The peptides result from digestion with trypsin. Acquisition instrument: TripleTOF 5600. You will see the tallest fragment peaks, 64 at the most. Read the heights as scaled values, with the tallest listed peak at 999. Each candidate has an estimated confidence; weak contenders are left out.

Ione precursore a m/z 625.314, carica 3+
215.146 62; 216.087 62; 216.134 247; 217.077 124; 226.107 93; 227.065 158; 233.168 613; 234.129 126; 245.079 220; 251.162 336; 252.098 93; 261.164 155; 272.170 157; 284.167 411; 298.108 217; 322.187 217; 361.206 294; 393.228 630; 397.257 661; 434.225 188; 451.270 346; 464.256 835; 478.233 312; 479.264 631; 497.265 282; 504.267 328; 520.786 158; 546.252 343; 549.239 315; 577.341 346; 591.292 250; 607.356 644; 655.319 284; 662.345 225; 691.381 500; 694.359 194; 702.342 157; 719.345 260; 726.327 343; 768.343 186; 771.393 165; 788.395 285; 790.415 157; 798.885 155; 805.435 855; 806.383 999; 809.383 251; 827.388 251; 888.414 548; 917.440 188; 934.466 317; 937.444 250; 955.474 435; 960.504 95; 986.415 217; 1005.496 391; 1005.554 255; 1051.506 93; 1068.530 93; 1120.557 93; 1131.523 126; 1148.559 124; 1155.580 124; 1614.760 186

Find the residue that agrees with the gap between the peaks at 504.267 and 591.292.
The residue matching the gap of 87.025 is serine (S), residue mass 87.032.

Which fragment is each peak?
y4 504.267, y5 +S 591.292, y6 +Q 719.345, y7 +S 806.383, y10 +TQL 1148.559, b2 +FL 261.164, b5 +EQH 655.319, b8 +ATQ 955.474, b8++ 478.233, b9 +L 1068.530, b10 +S 1155.580, y6-NH3 702.342, b7-H2O 809.383, b8-H2O 937.444, b9-NH3 1051.506, b14-NH3++ 798.885, a2 233.168

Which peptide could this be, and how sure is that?
FLEQHATQLSQSKDEL (prob. 99%)

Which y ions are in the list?
y4, y5, y6, y7 and y10.

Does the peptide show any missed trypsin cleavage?
1, after K13.

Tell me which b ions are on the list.
b2, b5, b8, b9 and b10.